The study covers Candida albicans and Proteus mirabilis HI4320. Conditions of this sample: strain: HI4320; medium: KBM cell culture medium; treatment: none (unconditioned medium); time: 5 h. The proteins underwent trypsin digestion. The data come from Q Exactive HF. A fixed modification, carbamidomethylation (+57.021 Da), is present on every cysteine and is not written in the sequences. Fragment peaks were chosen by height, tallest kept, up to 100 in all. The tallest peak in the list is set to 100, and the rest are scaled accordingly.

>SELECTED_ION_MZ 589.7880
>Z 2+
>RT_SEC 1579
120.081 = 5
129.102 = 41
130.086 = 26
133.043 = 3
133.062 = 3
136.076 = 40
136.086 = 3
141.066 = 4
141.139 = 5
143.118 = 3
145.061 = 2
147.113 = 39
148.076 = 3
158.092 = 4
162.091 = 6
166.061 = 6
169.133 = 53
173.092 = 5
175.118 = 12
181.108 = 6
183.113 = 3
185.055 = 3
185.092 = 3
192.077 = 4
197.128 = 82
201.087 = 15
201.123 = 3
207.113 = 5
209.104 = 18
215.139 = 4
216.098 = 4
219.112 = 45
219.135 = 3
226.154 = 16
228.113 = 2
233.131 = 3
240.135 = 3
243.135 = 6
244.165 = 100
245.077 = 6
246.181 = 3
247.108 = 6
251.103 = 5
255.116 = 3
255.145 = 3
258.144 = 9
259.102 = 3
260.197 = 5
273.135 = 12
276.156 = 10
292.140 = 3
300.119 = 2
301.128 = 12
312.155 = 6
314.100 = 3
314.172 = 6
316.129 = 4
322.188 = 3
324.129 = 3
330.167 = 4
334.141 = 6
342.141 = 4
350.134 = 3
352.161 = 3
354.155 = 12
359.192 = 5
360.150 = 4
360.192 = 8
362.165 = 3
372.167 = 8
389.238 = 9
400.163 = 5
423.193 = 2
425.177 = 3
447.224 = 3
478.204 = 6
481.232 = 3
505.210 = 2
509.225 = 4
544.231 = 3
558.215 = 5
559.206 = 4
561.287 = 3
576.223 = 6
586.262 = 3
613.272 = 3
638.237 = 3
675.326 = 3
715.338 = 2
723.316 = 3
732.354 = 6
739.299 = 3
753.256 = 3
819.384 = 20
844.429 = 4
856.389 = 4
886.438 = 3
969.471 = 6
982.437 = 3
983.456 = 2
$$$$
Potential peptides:
* (+26.02)-LGYSGNTTDPK (good, 90%)
Modified residues: an acetaldehyde adduct on the N-terminus | Monoisotopic mass: 1177.5615 Da | Matched intensity: 53% | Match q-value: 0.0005 | Organism: Proteus mirabilis | Neutral mass: 1177.561 Da
Peak assignments:
y1: 147.11
y2: 244.17
y3: 359.19
y5: 561.29
y6: 675.33
y7: 732.35
y8: 819.38
y9: 982.44
b2: 197.13
b3: 360.19
b4: 447.22
y1-H2O: 129.10
y1-NH3: 130.09
y2-H2O: 226.15
a2: 169.13
internal-SG: 145.06
internal-NT: 216.10
internal-YS: 251.10
internal-SGN: 259.10
internal-SGNT: 360.15
imm Y: 136.08